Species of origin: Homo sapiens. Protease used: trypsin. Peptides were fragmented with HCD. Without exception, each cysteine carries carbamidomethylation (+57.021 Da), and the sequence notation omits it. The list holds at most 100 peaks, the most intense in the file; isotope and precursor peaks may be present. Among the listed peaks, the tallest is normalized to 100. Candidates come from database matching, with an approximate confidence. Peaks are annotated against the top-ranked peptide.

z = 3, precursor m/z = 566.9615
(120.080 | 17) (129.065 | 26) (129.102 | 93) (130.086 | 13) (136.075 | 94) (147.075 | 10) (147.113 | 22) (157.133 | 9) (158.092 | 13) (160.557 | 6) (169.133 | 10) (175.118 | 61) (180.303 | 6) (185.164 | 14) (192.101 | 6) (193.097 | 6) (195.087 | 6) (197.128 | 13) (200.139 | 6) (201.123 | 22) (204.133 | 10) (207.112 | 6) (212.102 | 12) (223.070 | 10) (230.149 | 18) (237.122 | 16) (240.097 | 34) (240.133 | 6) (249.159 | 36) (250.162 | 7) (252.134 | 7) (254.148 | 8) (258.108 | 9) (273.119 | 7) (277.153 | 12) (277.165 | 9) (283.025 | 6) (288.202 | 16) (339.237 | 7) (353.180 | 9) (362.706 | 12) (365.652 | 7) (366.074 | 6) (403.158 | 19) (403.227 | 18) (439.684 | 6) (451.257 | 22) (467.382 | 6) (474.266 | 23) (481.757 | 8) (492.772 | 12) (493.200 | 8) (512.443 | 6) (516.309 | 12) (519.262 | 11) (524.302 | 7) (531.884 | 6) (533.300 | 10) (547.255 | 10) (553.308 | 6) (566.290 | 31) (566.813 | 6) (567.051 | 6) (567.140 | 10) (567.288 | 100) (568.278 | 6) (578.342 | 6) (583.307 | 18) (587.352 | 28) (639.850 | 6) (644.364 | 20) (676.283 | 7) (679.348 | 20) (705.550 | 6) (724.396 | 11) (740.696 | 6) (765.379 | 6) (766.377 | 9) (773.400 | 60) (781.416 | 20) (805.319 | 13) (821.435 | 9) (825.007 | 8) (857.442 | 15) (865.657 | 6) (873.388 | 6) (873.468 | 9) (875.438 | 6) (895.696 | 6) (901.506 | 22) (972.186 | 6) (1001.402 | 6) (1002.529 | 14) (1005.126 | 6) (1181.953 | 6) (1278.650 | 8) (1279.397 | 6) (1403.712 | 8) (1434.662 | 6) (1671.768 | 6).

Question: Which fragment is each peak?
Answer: 175.118 y1 +R, 403.227 y3 +LD, 516.309 y4 +L, 644.364 y5 +Q, 773.400 y6 +E, 901.506 y7 +K, 451.257 y7(2+), 1002.529 y8 +T, 583.307 y9(2+) +Y, 639.850 y10(2+) +L, 258.108 b2 +EQ, 158.092 y1-NH3, 273.119 y2-NH3, 492.772 y8-H2O(2+), 240.097 b2-H2O, 403.158 b3-H2O, 1278.650 b10-H2O, 136.075 imm Y

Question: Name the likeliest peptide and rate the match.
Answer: {"EQYLYTKEQLLDR": "99%"}

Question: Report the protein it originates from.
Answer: Mitochondrial inner membrane m-AAA protease component AFG3L2 (AFG3L2, Q9Y4W6), residues 612 to 624.